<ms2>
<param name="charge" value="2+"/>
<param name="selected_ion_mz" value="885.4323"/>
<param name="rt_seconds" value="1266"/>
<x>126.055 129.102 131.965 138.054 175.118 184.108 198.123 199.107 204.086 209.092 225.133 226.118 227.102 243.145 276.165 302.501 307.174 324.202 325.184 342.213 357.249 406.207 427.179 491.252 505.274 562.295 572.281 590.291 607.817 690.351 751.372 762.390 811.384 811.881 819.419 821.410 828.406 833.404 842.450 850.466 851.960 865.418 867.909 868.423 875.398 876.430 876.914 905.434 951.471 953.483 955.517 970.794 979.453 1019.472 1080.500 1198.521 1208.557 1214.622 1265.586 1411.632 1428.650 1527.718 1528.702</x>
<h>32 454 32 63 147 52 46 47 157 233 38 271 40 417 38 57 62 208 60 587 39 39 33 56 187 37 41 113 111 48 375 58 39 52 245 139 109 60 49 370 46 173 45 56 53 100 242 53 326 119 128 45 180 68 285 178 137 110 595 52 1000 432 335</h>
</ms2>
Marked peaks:
y1 175.118
y2 276.165
y4 491.252
y6 751.372
y7 865.418
y8 979.453
y9 1080.500
y10 1208.557
y11 1265.586
y12 1428.650
y13 1527.718
y14 2+ 828.406
b2 243.145
b3 342.213
b4 505.274
b5 562.295
b6 690.351
b8 905.434
b9 1019.472
y12-NH3 1411.632
y14-H2O 2+ 819.419
b2-H2O 225.133
b2-NH3 226.118
b3-H2O 324.202
b3-NH3 325.184
parent-H2O 2+ 876.430
parent-NH3 2+ 876.914
Candidate: NKVYGQTNNPYNTTR
Estimated probability: 99%
Other possibilities: n/a
PTMs: none; Calculated mass: 1768.8493 Da; Bond coverage: 12 of 14; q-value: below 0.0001; Observed mass: 1768.850 Da; Order taken from the database: P10-Y11, N12-T13

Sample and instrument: Organism: Nasonia vitripennis. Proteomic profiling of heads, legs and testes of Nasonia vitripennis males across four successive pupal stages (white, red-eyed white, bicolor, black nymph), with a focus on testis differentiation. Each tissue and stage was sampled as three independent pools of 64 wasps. Digestion: trypsin. Which instrument? Q Exactive HF.